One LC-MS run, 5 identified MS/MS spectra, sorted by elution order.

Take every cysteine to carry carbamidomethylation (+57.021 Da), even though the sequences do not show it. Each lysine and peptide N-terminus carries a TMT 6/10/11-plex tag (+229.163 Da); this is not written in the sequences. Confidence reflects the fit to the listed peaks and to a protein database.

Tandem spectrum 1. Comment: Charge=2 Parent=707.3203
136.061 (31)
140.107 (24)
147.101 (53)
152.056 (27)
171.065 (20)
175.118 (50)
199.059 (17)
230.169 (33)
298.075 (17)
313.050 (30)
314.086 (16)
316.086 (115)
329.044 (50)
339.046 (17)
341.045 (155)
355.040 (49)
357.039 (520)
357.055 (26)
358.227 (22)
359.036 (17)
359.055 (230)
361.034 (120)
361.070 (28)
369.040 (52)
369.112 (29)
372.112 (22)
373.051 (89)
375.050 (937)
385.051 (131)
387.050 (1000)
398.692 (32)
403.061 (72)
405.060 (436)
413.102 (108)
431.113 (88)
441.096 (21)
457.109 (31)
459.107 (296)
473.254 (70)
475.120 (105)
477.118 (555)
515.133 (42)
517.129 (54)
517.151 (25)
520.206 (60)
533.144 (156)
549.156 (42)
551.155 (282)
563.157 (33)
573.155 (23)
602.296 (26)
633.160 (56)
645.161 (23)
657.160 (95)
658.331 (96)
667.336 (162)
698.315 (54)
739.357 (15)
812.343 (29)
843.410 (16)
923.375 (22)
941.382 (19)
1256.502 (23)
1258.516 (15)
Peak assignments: 175.118 -> y1; 230.169 -> whole tag; 358.227 -> b1; 398.692 -> b5^2; 473.254 -> b2; 520.206 -> b6^2; 602.296 -> b3; 658.331 -> precursor-H3PO4^2; 698.315 -> precursor-H2O^2; 739.357 -> b4; 812.343 -> y6; 923.375 -> y7-H2O; 941.382 -> y7
Putative peptide: QDEHGY[Phospho]ISR
Match confidence: highly likely, 90%
Protein: Heat shock protein beta-1 (HSPB1, P04792) | Measured neutral mass: 1412.626 Da | Order not fixed by the main ion series: I7-S8

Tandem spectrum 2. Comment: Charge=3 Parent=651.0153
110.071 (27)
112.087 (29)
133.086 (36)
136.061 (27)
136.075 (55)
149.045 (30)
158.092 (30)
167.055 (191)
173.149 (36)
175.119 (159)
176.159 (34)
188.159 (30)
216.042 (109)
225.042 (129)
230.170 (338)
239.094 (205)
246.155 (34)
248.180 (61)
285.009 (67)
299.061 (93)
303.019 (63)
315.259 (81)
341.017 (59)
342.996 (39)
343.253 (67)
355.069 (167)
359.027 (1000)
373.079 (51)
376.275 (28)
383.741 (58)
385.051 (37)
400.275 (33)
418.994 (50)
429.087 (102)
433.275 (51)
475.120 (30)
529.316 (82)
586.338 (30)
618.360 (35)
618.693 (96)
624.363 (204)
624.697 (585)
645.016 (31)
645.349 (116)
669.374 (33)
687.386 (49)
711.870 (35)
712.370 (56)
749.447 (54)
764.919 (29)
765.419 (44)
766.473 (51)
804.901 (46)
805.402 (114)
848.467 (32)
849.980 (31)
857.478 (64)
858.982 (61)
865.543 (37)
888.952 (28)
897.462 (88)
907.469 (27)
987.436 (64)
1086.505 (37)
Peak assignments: 112.087 -> immonium R-NH3; 136.075 -> immonium Y; 158.092 -> y1-NH3; 175.119 -> y1; 216.042 -> immonium Y(ph); 230.170 -> whole tag; 246.155 -> y2; 315.259 -> a1; 343.253 -> b1; 383.741 -> y4^2; 400.275 -> b2; 433.275 -> y5^2; 529.316 -> b3; 586.338 -> b4; 618.360 -> precursor-H3PO4^3; 645.016 -> precursor-H2O^3; 645.349 -> precursor-NH3^3; 669.374 -> b5-H2O; 687.386 -> b5; 711.870 -> y10^2; 712.370 -> y10^2 M+1; 749.447 -> y4-NH3; 766.473 -> y4; 804.901 -> y12^2; 865.543 -> y5; 987.436 -> b7; 1086.505 -> b8
Putative peptide: IGEGTY[Phospho]GVVYKAR
Match confidence: highly likely, 90%
Protein: Cyclin-dependent kinase 2 (CDK2, P24941) | Measured neutral mass: 1950.024 Da | Order not fixed by the main ion series: Y6-G7, Y10-K11

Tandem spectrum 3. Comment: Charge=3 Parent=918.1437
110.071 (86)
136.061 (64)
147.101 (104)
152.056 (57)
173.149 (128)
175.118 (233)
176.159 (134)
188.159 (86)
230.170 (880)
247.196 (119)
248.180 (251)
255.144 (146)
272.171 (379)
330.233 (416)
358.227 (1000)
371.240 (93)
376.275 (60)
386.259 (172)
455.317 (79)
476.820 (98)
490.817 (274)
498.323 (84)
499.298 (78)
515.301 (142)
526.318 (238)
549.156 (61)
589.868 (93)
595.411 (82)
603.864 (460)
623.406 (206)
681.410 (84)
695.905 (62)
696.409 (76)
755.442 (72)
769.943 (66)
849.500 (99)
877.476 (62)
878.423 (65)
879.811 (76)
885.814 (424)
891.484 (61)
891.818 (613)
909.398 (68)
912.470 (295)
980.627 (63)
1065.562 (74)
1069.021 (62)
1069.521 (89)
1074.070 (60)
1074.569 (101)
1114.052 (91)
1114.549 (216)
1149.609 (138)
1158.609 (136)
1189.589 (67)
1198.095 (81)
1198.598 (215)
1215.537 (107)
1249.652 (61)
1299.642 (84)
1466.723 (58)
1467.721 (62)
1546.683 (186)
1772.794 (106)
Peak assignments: 175.118 -> y1; 230.170 -> whole tag; 255.144 -> y2-NH3; 272.171 -> y2; 330.233 -> a1; 358.227 -> b1; 371.240 -> y3; 455.317 -> int(PK); 490.817 -> b5^2; 498.323 -> a3; 499.298 -> y4; 526.318 -> b3; 603.864 -> b7^2; 623.406 -> int(PAPK); 681.410 -> int(PKPE); 695.905 -> b9^2; 696.409 -> b9^2 M+1; 849.500 -> int(PAPKPE); 877.476 -> b12^2; 912.470 -> precursor-NH3^3; 980.627 -> b5; 1069.021 -> b15-H2O^2; 1069.521 -> b15-NH3^2; 1114.052 -> y17^2; 1114.549 -> y17^2 M+1; 1189.589 -> y19-NH3^2; 1198.095 -> y19^2; 1198.598 -> y19^2 M+1; 1215.537 -> y10; 1546.683 -> y13; 1772.794 -> y15
Putative peptide: QPAPKPEPSFSEY[Phospho]ASVQVPR
Match confidence: almost certain, 99%
Protein: Tyrosine-protein phosphatase non-receptor type substrate 1 (SIRPA, P78324) | Measured neutral mass: 2751.409 Da | Order not fixed by the main ion series: P2-A3, P4-K5, P6-E7, P8-S9, S11-E12, Y13-V16

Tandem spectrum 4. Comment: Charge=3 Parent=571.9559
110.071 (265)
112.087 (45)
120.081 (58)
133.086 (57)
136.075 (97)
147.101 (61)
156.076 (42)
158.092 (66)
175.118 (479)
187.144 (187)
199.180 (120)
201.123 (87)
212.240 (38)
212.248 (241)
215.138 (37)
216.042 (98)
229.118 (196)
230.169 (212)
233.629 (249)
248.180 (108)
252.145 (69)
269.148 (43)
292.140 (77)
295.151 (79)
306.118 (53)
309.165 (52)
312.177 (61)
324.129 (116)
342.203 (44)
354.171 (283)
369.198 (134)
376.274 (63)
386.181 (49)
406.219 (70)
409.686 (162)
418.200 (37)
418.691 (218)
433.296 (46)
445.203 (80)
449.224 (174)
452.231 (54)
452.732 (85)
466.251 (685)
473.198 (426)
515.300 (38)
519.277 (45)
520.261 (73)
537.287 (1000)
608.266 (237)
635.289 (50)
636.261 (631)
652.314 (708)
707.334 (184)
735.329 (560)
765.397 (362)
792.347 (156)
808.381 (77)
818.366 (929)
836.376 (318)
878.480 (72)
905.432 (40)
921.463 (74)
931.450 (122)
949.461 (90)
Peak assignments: 110.071 -> immonium H; 112.087 -> immonium R-NH3; 136.075 -> immonium Y; 158.092 -> y1-NH3; 175.118 -> y1; 187.144 -> int(TI-CO); 201.123 -> int(VT); 215.138 -> int(TI); 216.042 -> immonium Y(ph); 229.118 -> int(ID); 230.169 -> whole tag; 233.629 -> y4^2; 269.148 -> y5^2; 292.140 -> int(PGH); 295.151 -> y2-NH3; 312.177 -> y2; 342.203 -> int(IID); 369.198 -> y3; 445.203 -> a1; 449.224 -> y4-NH3; 466.251 -> y4; 473.198 -> b1; 520.261 -> y5-NH3; 537.287 -> y5; 608.266 -> a2; 635.289 -> y6-NH3; 636.261 -> b2; 652.314 -> y6; 707.334 -> a3; 735.329 -> b3; 765.397 -> y7; 808.381 -> a4; 818.366 -> b4-H2O; 836.376 -> b4; 878.480 -> y8; 921.463 -> a5; 931.450 -> b5-H2O; 949.461 -> b5
Putative peptide: Y[Phospho]YVTIIDAPGHR
Match confidence: highly likely, 95%
Measured neutral mass: 1712.846 Da | Order not fixed by the main ion series: none

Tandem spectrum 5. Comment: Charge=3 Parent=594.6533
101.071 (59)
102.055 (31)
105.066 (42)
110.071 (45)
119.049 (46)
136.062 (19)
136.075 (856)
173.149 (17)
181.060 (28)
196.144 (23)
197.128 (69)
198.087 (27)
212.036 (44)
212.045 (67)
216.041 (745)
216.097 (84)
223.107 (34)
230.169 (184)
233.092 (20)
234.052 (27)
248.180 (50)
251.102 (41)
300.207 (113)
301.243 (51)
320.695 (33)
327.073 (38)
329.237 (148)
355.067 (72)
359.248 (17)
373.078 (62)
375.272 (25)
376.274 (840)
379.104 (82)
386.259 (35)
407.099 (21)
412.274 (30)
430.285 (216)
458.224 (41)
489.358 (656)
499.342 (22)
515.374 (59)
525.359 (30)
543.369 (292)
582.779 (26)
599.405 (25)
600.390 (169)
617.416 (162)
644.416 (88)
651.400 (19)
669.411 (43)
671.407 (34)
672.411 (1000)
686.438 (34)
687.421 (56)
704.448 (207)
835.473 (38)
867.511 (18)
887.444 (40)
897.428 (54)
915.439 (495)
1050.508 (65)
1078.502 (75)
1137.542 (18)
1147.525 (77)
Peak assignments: 101.071 -> immonium Q; 102.055 -> immonium E; 136.075 -> immonium Y; 198.087 -> int(SQ-H2O); 216.041 -> immonium Y(ph); 216.097 -> int(SQ); 223.107 -> int(YS-CO); 230.169 -> whole tag; 233.092 -> int(YS-H2O); 251.102 -> int(YS); 301.243 -> a1; 329.237 -> b1; 355.067 -> int(EY[Phospho]-H2O); 359.248 -> y1-NH3; 373.078 -> int(EY[Phospho]); 376.274 -> y1; 379.104 -> int(Y[Phospho]Y-CO); 407.099 -> int(Y[Phospho]Y); 412.274 -> b2-H2O; 430.285 -> b2; 489.358 -> y2; 515.374 -> a3; 525.359 -> b3-H2O; 543.369 -> b3; 599.405 -> y3-H2O; 600.390 -> y3-NH3; 617.416 -> y3; 644.416 -> a4; 672.411 -> b4; 686.438 -> y4-H2O; 687.421 -> y4-NH3; 704.448 -> y4; 867.511 -> y5; 887.444 -> a5; 897.428 -> b5-H2O; 915.439 -> b5; 1050.508 -> a6; 1078.502 -> b6; 1147.525 -> b7-H2O
Putative peptide: VTIEY[Phospho]YSQLK
Match confidence: almost certain, 99%
Protein: 4-trimethylaminobutyraldehyde dehydrogenase (ALDH9A1, P49189) | Measured neutral mass: 1780.938 Da | Order not fixed by the main ion series: none

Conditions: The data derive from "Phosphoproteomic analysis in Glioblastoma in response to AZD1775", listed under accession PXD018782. Sampled organism(s): Homo sapiens. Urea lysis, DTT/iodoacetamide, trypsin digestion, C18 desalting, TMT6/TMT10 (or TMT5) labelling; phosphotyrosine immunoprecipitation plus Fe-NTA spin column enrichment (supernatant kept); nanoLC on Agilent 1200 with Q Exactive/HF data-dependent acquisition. The sample: strain: patient-derived xenograft line GBM12; material: glioblastoma xenograft tumour tissue; health: glioblastoma; method: TMT10plex labelling. enzyme=trypsin. Fragment ions were generated by HCD.